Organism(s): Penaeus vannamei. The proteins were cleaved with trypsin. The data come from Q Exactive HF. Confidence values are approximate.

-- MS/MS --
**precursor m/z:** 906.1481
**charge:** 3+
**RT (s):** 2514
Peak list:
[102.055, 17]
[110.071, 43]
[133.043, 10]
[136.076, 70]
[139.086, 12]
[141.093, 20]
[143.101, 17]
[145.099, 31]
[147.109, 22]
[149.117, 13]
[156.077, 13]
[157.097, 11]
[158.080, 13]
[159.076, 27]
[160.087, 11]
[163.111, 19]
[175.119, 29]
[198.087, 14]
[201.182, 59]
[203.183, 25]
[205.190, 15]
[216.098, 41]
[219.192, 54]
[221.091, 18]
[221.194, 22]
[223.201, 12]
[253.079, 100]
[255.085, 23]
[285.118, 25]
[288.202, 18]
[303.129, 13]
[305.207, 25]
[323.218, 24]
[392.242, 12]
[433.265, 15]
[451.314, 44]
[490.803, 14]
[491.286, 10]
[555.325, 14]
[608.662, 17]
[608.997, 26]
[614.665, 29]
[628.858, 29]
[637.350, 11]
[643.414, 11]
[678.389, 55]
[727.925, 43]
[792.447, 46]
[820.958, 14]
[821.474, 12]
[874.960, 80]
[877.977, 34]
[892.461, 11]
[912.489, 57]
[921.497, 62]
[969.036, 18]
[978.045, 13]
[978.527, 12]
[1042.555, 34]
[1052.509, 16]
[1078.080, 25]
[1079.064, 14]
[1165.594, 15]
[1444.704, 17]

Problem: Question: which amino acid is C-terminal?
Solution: A, alanine.

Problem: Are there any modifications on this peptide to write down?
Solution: Yes. The peptide carries the following: an iTRAQ 8-plex tag on the N-terminus and an iTRAQ 8-plex tag on K2.

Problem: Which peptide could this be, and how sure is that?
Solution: (itraq8)-QK(itraq8)DEFVVEGNSIEAVSQSAA (99%)

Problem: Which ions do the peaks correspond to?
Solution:
* 102.055 = Imm-E
* 285.118 = SQS-H2O internal
* 303.129 = SQS internal
* 433.265 = b1
* 490.803 = b3++
* 555.325 = b4++
* 628.858 = b5++
* 678.389 = b6++
* 727.925 = b7++
* 792.447 = b8++
* 820.958 = b9++
* 877.977 = b10++
* 912.489 = b11-H2O++
* 921.497 = b11++
* 969.036 = b12-H2O++
* 978.045 = b12++
* 1042.555 = b13++
* 1078.080 = b14++

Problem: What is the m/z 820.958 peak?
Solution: m/z: 820.958 | Ion: b9++ | Description: the first 9 residues (QKDEFVVEG), charge 2+

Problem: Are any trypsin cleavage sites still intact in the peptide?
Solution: Yes, 1; the enzyme did not cut after K2.

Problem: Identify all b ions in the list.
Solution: b1, b3, b4, b5, b6, b7, b8, b9, b10, b11, b12, b13 and b14.